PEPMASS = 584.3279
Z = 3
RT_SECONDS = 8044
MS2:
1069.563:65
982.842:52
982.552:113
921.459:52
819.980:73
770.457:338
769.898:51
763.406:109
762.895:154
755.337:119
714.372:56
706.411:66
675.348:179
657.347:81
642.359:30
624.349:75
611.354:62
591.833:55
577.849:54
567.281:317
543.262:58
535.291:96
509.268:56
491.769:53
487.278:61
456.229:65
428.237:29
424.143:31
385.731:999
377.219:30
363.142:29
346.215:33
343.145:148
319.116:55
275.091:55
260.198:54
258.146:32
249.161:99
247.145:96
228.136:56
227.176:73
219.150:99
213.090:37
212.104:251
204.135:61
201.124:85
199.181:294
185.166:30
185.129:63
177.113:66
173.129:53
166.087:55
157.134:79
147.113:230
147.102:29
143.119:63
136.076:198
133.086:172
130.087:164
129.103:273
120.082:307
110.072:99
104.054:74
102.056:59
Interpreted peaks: y1 +K (147.113); y6 (770.457); y6^2+ (385.731); y8^2+ +PD (491.769); y9 +S (1069.563); y9^2+ (535.291); y10^2+ +L (591.833); y11^2+ +M (657.347); y12^2+ +N (714.372); y13^2+ +P (762.895); b2 +LL (227.176); y1-H2O (129.103); y1-NH3 (130.087); y2-NH3 (258.146); y6-NH3^2+ (377.219); a2 (199.181); int(PNM) (343.145); int(LPNM) (456.229); int(PNMLS) (543.262); int(PRELQ) (624.349); imm E (102.056); imm M (104.054)
ID: LLPNMLSPDPRELQK
Assignment confidence: 99%
Not ruled out: -
Mods: none | Elemental formula: C77H131N21O23S | Calculated monoisotopic mass: 1749.9447 Da | Precursor mass error: +9.8 ppm | Bonds covered: 8 of 14 | Taxon: Homo sapiens | Residues whose order the peaks leave open: P8-D9, P10-Q14

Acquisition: In terms of species, the sample is from Homo sapiens. Experimental condition: method: Q Exactive, LC-MS/MS. Proteolytic enzyme: trypsin. MS/MS fragmentation: HCD.